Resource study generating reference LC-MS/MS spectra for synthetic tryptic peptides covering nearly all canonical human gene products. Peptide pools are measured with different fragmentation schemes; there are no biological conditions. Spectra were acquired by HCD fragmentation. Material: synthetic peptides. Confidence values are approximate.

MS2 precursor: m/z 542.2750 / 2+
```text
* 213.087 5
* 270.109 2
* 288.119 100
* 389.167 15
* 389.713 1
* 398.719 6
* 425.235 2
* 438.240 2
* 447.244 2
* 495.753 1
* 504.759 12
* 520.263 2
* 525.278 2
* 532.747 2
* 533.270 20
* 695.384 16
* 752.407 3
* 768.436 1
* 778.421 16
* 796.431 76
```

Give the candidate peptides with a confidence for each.
PREAAGLTPDG
ID confidence: high

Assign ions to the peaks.
| m/z | ion |
|---|---|
| 213.09 | internal PD |
| 270.11 | y3-18 |
| 288.12 | y3 |
| 389.17 | y4 |
| 389.71 | b8-18(2+) |
| 398.72 | b8(2+) |
| 438.24 | b9-18(2+) |
| 447.24 | b9(2+) |
| 495.75 | b10-18(2+) |
| 504.76 | b10(2+) |
| 525.28 | b5 |
| 533.27 | p-18(2+) |
| 695.38 | b7 |
| 768.44 | a8 |
| 778.42 | b8-18 |
| 796.43 | b8 |

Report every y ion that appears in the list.
y3 and y4.

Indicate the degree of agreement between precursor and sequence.
The theoretical m/z is 542.2751, which gives an error of -0.2 ppm.